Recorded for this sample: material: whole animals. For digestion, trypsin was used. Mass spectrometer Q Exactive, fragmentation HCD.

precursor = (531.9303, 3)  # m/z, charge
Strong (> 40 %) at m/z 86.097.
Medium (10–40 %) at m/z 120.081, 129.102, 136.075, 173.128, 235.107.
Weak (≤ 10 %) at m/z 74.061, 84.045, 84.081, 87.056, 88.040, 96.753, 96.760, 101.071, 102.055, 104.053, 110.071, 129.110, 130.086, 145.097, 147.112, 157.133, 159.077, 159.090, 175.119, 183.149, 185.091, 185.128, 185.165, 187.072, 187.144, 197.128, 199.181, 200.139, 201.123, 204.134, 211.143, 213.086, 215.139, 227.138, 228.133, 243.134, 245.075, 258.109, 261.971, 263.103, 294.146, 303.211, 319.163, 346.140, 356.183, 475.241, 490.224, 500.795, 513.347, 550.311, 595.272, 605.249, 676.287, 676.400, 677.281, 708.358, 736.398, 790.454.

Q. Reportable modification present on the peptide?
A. No reportable modification.

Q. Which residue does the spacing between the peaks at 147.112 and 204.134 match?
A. The step is 57.022; glycine (G) has residue mass 57.021 and matches it.

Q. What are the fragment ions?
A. y_1 147.11, y_1²⁺ 74.06, y_2 204.13, y_3 319.16, y_5 490.22, y_6 605.25, y_7 676.29, b_2 201.12, y_1-H2O 129.10, y_1-NH3 130.09, a_2 173.13, LA-CO internal 157.13, AD-CO internal 159.08, LA internal 185.13, AD internal 187.07, LT-CO internal 187.14, LT-H2O internal 197.13, NL-CO internal 200.14, LT internal 215.14, NL internal 228.13, imm(E-H2O) 84.05, imm(K-NH3) 84.08, imm(L/I) 86.10, imm(N) 87.06, imm(D) 88.04, imm(E) 102.06, imm(F) 120.08

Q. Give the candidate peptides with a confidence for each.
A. TVNLTEFLADGNDGK, 99%

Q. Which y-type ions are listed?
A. y1, y2, y3, y5, y6 and y7.

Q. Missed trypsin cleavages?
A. No, none.